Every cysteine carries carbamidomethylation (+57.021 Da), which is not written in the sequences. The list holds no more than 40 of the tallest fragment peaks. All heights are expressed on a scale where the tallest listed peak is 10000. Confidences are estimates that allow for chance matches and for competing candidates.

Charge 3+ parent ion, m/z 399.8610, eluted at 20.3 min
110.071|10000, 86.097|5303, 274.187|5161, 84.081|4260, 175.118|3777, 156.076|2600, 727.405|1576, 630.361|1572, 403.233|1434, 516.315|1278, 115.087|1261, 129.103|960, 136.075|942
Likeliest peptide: M[Oxidation]ADHPNIEVR
Match confidence: 0.99
Other contenders: none in contention
Mods: oxidation on M1; Chemical formula: C49H80N16O17S; Theoretical neutral mass: 1196.5608 Da; Precursor mass error: +0.3 ppm; Observed mass: 1196.561 Da
Explained peaks: 86.10 is imm. L/I | 110.07 is imm. H | 175.12 is y(1) | 274.19 is y(2) | 403.23 is y(3) | 516.32 is y(4) | 630.36 is y(5) | 727.41 is y(6)

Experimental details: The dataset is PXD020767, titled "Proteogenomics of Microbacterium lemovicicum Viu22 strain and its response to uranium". Source species: Microbacterium sp. LEw-1055. Shotgun proteomics of the bacterium Microbacterium lemovicicum Viu22 exposed to 10 µM uranyl nitrate versus an untreated control, sampled at 30 min, 4 h and 24 h. Proteins were identified against a database derived from the strain's complete genome. The sample: strain: Viu22. The digest was prepared with trypsin. Note that the instrument was Q Exactive HF.